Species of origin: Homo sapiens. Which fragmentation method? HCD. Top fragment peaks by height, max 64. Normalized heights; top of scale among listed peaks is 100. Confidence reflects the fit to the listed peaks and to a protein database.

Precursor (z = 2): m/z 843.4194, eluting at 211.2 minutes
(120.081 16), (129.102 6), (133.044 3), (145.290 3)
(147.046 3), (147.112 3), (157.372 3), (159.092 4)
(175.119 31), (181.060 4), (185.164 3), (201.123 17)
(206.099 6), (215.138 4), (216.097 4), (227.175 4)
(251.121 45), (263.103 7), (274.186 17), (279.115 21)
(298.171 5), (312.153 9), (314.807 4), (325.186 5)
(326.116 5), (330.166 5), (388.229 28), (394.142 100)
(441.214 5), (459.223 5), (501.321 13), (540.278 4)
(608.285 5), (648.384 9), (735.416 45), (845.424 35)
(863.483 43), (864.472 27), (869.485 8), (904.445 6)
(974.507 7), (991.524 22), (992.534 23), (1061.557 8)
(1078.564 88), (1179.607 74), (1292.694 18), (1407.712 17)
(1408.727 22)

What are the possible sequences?
MFDLTSQQSFLNVR (almost certain, 99%)

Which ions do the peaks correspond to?
imm. F = 120.081, y1 = 175.119, int(LT) = 215.138, int(SQ) = 216.097, a2 = 251.121, int(FD) = 263.103, y2 = 274.186, b2 = 279.115, int(DLT-H2O) = 312.153, int(DLT) = 330.166, y3 = 388.229, b3 = 394.142, y4 = 501.321, b5 = 608.285, y5 = 648.384, y6 = 735.416, y7 = 863.483, y8-NH3 = 974.507, y8 = 991.524, y8 13C = 992.534, y9 = 1078.564, y10 = 1179.607, y11 = 1292.694, y12 = 1407.712, y12 13C = 1408.727